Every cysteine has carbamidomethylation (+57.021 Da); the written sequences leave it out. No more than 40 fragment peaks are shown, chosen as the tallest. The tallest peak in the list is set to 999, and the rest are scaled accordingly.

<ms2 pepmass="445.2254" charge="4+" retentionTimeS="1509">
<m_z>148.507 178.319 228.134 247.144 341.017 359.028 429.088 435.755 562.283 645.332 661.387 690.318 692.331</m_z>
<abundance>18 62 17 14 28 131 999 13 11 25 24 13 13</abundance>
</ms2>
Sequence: LQHTAAAAVQTMDAGHR
Estimated confidence: 60%
Other possibilities: n/a
Neutral mass: 1776.872 Da
Annotation:
z14^2	692.331

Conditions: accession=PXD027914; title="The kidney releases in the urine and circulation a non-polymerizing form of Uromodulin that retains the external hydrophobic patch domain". Proteolysis was carried out with trypsin. Fragmentation technique: EThcD.